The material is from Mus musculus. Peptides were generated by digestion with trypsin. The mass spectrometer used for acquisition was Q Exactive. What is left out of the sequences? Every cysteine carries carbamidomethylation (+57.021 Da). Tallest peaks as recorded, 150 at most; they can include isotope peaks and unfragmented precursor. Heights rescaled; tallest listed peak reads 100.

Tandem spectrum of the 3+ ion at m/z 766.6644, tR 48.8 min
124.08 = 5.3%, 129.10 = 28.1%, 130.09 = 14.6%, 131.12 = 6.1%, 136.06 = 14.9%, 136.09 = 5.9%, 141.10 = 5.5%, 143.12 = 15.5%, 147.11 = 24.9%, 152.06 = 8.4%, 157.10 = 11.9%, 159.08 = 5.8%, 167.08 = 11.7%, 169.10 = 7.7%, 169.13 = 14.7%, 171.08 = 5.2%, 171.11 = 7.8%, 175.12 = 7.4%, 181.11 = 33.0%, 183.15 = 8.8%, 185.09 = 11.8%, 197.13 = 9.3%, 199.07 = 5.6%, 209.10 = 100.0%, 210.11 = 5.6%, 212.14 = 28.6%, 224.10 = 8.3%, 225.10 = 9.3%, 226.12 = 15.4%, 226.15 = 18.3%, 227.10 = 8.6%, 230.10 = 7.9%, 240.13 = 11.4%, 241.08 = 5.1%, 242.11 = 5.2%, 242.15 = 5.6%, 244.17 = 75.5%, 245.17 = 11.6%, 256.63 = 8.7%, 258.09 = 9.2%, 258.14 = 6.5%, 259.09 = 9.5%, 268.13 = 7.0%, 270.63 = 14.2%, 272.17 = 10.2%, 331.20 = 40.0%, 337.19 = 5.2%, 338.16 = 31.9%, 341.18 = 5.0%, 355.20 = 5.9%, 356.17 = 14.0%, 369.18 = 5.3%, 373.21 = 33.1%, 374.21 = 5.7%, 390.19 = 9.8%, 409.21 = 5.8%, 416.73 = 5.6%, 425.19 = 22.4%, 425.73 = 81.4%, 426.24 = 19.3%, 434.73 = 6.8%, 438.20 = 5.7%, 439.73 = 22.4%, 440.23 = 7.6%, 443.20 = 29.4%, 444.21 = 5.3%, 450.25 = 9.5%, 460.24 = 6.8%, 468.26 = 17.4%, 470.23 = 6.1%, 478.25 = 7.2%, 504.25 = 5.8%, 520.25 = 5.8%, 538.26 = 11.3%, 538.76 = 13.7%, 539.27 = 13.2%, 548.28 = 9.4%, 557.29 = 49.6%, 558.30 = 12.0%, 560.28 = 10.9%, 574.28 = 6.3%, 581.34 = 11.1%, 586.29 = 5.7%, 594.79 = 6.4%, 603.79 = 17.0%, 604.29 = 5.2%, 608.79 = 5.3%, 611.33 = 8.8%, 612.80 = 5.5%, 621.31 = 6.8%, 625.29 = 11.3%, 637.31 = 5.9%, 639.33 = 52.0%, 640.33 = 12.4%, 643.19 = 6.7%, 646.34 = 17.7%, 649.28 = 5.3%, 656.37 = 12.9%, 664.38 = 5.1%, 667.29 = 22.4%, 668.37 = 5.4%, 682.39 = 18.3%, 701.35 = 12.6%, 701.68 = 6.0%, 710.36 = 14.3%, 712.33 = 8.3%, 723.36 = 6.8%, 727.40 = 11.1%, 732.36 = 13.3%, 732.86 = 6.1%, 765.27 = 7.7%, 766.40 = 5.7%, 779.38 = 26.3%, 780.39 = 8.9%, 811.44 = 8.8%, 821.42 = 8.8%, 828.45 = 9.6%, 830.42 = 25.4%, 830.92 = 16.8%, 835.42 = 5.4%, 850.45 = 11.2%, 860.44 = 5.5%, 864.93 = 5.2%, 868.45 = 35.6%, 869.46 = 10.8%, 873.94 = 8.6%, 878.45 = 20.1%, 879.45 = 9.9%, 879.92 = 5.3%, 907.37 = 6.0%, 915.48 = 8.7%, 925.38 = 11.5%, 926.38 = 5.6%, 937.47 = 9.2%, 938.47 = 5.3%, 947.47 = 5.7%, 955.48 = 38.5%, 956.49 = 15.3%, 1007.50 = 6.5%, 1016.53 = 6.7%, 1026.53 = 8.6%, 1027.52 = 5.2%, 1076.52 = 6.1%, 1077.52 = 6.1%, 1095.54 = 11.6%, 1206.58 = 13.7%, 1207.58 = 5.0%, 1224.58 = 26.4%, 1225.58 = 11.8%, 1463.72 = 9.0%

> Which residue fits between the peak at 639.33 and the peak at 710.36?
Between the peaks lies a gap of 71.03, matching alanine (A), for which the residue mass is 71.04.

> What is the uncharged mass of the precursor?
Neutral mass = 3 × (m/z − 1.00728) = 2296.971 Da.

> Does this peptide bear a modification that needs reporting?
Yes, list phosphorylation on S8 and phosphorylation on S11.

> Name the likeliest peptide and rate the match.
HAFSPVAS[Phospho]VES[Phospho]ASGETLHSPK, firm, 99%

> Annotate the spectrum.
129.10 y1-H2O | 130.09 y1-NH3 | 143.12 int. VA-CO | 147.11 y1 | 157.10 y3-H2O^2 | 159.08 int. AS | 167.08 int. SP-H2O | 169.13 int. PV-CO | 171.11 int. VA | 181.11 a2 | 185.09 int. SP | 197.13 int. PV | 209.10 b2 | 210.11 b2 M+1 | 225.10 int. HS | 226.12 y4-NH3^2 | 226.15 y2-H2O | 244.17 y2 | 245.17 y2 M+1 | 270.63 b5^2 | 331.20 y3 | 338.16 b3-H2O | 355.20 int. SPVA | 356.17 b3 | 390.19 b8-H3PO4^2 | 425.19 b4-H2O | 434.73 y8^2 | 439.73 b9-H3PO4^2 | 440.23 b9-H3PO4^2 M+1 | 443.20 b4 | 444.21 b4 M+1 | 450.25 y4-H2O | 468.26 y4 | 478.25 y9^2 | 504.25 b10-H3PO4^2 | 548.28 y11-H3PO4^2 | 581.34 y5 | 611.33 a6 | 612.80 y12-H3PO4^2 | 621.31 b6-H2O | 639.33 b6 | 640.33 b6 M+1 | 664.38 y6-H2O | 682.39 y6 | 710.36 b7 | 779.38 b8-H3PO4 | 780.39 b8-H3PO4 M+1 | 811.44 y7 | 850.45 y8-H2O | 868.45 y8 | 869.46 y8 M+1 | 878.45 b9-H3PO4 | 879.45 b9-H3PO4 M+1 | 937.47 y9-H2O | 938.47 y9-H2O M+1 | 955.48 y9 | 956.49 y9 M+1 | 1007.50 b10-H3PO4 | 1026.53 y10 | 1027.52 y10 M+1 | 1095.54 y11-H3PO4 | 1224.58 y12-H3PO4 | 1225.58 y12-H3PO4 M+1